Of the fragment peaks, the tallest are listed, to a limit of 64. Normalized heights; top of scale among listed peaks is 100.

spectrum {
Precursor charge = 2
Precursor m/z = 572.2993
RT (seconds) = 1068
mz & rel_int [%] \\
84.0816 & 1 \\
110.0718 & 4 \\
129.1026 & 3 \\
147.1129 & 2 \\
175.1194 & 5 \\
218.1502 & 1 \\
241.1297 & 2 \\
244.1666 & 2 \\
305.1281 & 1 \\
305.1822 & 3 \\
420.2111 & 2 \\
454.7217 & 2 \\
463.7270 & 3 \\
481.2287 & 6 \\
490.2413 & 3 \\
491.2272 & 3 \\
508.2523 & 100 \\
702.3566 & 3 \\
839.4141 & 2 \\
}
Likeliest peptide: TREFPAHSAK (confidence 90%)
Mods: none; Formula: C50H78N16O15; Monoisotopic mass: 1142.5833 Da; Precursor mass error: +0.7 ppm; Bond coverage: 4 of 9; Organism: Mus musculus; Precursor neutral mass: 1142.584 Da; Stretches of unproven order: T1-A6
Ion assignments: 84.0816 [immonium K-NH3]; 110.0718 [immonium H]; 129.1026 [y1-H2O]; 147.1129 [y1]; 218.1502 [y2]; 241.1297 [b2-NH3]; 305.1822 [y3]; 420.2111 [b7^2+]; 454.7217 [b8-H2O^2+]; 463.7270 [b8^2+]; 490.2413 [b9-H2O^2+]; 702.3566 [b6]; 839.4141 [b7]

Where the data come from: Taxonomy: Mus musculus. Conditions of this sample: material: nuclear extract; extract: GFP-trap immunoprecipitate. Peptides were generated by digestion with trypsin. MS/MS on Q Exactive HF-X, fragmentation by HCD.